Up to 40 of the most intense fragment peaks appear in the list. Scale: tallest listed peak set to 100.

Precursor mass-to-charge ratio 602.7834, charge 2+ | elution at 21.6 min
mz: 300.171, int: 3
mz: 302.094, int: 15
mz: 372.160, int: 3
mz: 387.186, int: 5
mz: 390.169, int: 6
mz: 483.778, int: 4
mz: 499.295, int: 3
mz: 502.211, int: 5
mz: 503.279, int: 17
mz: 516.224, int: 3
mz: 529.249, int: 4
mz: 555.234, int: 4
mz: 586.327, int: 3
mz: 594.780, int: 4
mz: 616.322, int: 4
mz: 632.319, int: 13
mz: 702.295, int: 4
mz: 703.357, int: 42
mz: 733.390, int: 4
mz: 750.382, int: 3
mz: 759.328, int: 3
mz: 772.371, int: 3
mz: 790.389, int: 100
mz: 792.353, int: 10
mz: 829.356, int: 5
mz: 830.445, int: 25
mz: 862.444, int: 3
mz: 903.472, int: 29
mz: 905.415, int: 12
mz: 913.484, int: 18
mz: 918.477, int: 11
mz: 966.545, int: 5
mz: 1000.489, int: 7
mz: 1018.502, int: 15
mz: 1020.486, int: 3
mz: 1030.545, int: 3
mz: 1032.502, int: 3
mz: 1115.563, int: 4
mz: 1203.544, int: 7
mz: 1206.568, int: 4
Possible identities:
* ADDLSAELGADK, probability 99%
Chemical formula: C49H81N13O22 | Monoisotopic mass: 1203.5619 Da | Matched intensity: 62% | Protein: 6-phosphogluconate dehydrogenase 2 (PDIGIT_LOCUS8668, A0A9W4XKS4) | Order taken from the database: A1-D2, L8-K12
Ion assignments:
mz: 300.171, int: 3 unknown
mz: 302.094, int: 15 b3
mz: 372.160, int: 3 unknown
mz: 387.186, int: 5 y8-NH3^2
mz: 390.169, int: 6 unknown
mz: 483.778, int: 4 unknown
mz: 499.295, int: 3 unknown
mz: 502.211, int: 5 b5
mz: 503.279, int: 17 y5
mz: 516.224, int: 3 unknown
mz: 529.249, int: 4 unknown
mz: 555.234, int: 4 b6-H2O
mz: 586.327, int: 3 unknown
mz: 594.780, int: 4 unknown
mz: 616.322, int: 4 unknown
mz: 632.319, int: 13 y6
mz: 702.295, int: 4 b7
mz: 703.357, int: 42 y7
mz: 733.390, int: 4 unknown
mz: 750.382, int: 3 unknown
mz: 759.328, int: 3 unknown
mz: 772.371, int: 3 y8-H2O
mz: 790.389, int: 100 y8
mz: 792.353, int: 10 unknown
mz: 829.356, int: 5 unknown
mz: 830.445, int: 25 unknown
mz: 862.444, int: 3 unknown
mz: 903.472, int: 29 y9
mz: 905.415, int: 12 unknown
mz: 913.484, int: 18 unknown
mz: 918.477, int: 11 unknown
mz: 966.545, int: 5 unknown
mz: 1000.489, int: 7 y10-H2O
mz: 1018.502, int: 15 y10
mz: 1020.486, int: 3 unknown
mz: 1030.545, int: 3 unknown
mz: 1032.502, int: 3 unknown
mz: 1115.563, int: 4 unknown
mz: 1203.544, int: 7 unknown
mz: 1206.568, int: 4 unknown

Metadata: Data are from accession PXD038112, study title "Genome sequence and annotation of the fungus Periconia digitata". Origin (species): Periconia digitata. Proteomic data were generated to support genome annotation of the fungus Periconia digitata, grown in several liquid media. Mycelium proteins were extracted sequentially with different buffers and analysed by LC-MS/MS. Experimental condition: strain: Y3 (CNCM I-4278); material: mycelium. The digestion used trypsin. The measurements were made on timsTOF Pro.